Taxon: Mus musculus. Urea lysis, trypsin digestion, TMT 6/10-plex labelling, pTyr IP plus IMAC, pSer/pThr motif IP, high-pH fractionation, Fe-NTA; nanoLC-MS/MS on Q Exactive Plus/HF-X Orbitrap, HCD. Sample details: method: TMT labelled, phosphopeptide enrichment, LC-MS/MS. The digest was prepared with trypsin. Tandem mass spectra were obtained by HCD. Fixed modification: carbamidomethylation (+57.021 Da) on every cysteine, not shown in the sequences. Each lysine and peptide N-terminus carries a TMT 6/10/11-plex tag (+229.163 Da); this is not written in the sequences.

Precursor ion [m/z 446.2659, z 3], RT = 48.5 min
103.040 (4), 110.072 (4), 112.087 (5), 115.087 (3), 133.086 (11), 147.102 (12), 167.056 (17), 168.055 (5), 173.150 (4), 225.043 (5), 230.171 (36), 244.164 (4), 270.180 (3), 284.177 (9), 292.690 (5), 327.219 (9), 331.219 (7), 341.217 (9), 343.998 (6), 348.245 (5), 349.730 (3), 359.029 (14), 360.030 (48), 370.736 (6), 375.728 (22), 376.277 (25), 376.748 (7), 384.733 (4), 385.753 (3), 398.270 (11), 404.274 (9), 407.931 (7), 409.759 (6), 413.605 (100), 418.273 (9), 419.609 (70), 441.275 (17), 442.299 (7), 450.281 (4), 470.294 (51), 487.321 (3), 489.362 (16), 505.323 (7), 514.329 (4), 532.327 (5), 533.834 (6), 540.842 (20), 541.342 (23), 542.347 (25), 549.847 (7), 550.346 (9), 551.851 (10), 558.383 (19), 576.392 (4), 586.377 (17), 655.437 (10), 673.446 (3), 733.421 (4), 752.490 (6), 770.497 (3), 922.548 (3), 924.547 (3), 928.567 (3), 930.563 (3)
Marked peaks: prec-H3PO4+++ (413.605); b2-NH3 (470.294); tag ion (230.171); y1 (376.277); b5-H3PO4++ (375.728); y3-H3PO4 (558.383); y2 (489.362); y4-H3PO4 (655.437); b3-NH3++ (284.177); b4++ (341.217); y5-H3PO4++ (376.748); b1 (331.219); y5-H3PO4 (752.490); R-NH3 immonium (112.087); b3++ (292.690); b2++ (244.164); b2 (487.321)
ID: TRPPS(ph)LK (confidence 99%)
Calculated monoisotopic mass: 1335.7681 Da; Share of listed intensity explained: 42%; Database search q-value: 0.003; Source protein: Transforming acidic coiled-coil-containing protein 2 (Tacc2, Q9JJG0); Species: Mus musculus; Neutral mass: 1335.776 Da